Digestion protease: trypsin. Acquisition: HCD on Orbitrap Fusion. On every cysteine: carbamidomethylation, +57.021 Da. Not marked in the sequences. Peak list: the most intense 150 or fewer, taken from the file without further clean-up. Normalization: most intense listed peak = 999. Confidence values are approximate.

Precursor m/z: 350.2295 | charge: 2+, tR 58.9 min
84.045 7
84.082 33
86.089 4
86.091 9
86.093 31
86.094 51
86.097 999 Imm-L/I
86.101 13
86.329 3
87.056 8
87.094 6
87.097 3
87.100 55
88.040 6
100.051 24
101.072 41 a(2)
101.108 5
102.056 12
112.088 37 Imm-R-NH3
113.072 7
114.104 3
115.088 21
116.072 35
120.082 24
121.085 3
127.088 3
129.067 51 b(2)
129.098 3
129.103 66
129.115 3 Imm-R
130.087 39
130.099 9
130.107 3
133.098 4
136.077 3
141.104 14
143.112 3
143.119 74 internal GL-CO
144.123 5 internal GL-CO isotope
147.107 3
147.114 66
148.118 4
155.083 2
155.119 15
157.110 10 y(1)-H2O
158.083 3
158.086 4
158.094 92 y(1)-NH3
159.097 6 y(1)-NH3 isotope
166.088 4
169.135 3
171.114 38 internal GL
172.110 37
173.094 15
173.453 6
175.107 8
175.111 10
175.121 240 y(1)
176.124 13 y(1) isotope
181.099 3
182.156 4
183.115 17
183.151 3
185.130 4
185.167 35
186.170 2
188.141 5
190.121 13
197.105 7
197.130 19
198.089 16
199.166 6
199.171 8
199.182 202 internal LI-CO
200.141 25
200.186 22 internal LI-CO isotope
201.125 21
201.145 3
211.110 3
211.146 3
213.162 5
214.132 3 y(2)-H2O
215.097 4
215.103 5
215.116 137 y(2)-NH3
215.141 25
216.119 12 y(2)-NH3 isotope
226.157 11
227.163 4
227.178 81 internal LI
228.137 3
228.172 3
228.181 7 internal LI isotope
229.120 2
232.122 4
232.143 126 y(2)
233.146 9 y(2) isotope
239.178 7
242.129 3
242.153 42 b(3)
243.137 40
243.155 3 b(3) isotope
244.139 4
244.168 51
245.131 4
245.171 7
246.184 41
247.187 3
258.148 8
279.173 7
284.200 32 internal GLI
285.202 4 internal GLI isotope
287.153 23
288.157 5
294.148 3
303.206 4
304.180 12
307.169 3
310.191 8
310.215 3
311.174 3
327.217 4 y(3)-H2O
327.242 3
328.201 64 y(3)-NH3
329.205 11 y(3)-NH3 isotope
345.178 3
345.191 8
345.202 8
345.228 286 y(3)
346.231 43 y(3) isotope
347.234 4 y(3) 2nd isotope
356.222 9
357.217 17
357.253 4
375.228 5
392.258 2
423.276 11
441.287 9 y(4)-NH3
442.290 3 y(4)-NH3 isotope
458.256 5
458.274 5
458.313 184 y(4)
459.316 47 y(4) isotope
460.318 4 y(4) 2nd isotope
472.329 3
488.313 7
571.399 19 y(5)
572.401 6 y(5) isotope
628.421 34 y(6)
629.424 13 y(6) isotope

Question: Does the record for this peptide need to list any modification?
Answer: No, none to report.

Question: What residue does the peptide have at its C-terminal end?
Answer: Arginine, R.

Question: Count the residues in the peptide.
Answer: The peptide has 7 residues.

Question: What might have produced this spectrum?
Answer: AGLIIGR (confidence 99%)

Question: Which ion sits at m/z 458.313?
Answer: Assignment for m/z 458.313: y(4), i.e. the last 4 residues (IIGR), charge 1+.